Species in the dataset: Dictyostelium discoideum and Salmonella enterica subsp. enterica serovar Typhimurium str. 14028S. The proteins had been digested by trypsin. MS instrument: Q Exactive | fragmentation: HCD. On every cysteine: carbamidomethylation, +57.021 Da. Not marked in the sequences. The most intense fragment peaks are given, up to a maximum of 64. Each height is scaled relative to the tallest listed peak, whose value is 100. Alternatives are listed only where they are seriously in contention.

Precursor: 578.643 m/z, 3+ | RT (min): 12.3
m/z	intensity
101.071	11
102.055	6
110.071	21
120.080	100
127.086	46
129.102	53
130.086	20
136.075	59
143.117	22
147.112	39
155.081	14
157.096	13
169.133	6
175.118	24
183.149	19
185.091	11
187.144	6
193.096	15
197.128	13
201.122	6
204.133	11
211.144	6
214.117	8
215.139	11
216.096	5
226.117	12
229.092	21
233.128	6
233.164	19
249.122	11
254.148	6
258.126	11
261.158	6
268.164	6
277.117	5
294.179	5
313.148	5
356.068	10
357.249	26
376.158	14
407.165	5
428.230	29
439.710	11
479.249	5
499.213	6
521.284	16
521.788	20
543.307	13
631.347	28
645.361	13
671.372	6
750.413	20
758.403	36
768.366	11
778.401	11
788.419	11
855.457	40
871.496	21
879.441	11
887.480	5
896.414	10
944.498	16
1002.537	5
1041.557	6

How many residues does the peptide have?
It contains 15 residues.

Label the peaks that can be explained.
y1 +K 147.112
y3 +PI 357.249
y5 +GE 543.307
y6 +Q 671.372
y7 +S 758.403
y8 +P 855.457
y8++ 428.230
b5 631.347
y1-H2O 129.102
y1-NH3 130.086
PSQ internal 313.148
PSQGE internal 499.213
immonium Q 101.071
immonium E 102.055
immonium F 120.080

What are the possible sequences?
KLEM[Oxidation]IFTPSQGEPIK (almost certain)